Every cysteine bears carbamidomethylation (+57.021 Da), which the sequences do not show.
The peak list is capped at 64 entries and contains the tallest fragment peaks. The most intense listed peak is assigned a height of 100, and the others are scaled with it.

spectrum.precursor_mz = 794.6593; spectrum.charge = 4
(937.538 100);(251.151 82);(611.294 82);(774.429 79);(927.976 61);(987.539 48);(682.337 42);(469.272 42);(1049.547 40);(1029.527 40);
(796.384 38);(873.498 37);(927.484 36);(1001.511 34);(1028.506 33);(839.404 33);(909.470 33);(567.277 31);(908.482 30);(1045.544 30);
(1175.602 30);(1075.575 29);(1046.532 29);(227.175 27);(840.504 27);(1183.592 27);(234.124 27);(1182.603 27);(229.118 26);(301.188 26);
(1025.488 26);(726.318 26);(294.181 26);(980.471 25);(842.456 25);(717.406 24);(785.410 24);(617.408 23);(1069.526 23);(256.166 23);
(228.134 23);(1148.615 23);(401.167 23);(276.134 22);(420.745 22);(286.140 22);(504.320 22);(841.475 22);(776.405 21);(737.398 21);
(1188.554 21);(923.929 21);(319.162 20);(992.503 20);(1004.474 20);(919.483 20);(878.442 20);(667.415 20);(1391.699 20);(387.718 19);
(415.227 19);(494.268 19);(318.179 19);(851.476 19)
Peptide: IHPLAGQGVNMGFGDISSLVHHLSTAAFNGK, 90%
Molecular formula: C141H219N41O41S
Mass error: +1.5 ppm
Share of listed intensity explained: 31%
Bonds covered: 12 of 30
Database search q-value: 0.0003
Source protein: Ubiquinone biosynthesis monooxygenase COQ6, mitochondrial (Coq6, Q8R1S0)
Species: Mus musculus
Neutral mass: 3174.608 Da
Residues whose order the peaks leave open: I1-H2, P3-Q7, G14-V20, L23-F28, N29-K31
Peak annotations: 251.151 [b2], 286.140 [internal-GDI], 318.179 [y3], 387.718 [b8^2], 494.268 [b10^2], 717.406 [b7], 774.429 [b8], 776.405 [y15-17^2], 839.404 [b17-17^2], 873.498 [b9], 908.482 [y9], 927.484 [y18^2], 987.539 [b10], 992.503 [y19-17^2], 1029.527 [y20^2], 1045.544 [y10], 1175.602 [b12], 1182.603 [y11]

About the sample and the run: The sample derives from Mus musculus. Recorded for this sample: genotype: wild type. Peptides were produced with trypsin as the protease. The spectra come from Q Exactive Plus, and fragmentation was by HCD.